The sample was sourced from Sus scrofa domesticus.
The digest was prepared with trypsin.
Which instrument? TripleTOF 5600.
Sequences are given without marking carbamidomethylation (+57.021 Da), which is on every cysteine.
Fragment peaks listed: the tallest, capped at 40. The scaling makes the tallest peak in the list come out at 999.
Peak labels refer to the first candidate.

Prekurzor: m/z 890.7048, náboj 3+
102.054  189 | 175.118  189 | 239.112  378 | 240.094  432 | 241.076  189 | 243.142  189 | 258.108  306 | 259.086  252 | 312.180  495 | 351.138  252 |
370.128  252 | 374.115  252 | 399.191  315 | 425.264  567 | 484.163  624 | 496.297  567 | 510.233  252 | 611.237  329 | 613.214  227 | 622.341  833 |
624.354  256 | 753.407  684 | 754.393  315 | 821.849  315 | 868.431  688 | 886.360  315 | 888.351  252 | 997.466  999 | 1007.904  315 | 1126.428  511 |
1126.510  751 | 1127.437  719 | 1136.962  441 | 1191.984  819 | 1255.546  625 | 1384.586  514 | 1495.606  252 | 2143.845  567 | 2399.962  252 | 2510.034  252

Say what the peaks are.
mz,ion
175.118,y1
312.180,y2
425.264,y3
496.297,y4
624.354,y5
753.407,y6
868.431,y7
997.466,y8
1126.510,y9
1255.546,y10
1384.586,y11
821.849,y13²⁺
886.360,y14²⁺
1007.904,y16²⁺
2143.845,y17
2399.962,y19
399.191,b4
1495.606,y12-H2O
1127.437,y18-H2O²⁺
1191.984,y19-NH3²⁺
2510.034,y20-H2O
510.233,b5-NH3
243.142,a3
258.108,internal-QE
102.054,E immonium

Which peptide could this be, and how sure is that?
AAQQQEDQEEEEEEEDEQALHR
P(correct): 99%
Alternative assignments: none in contention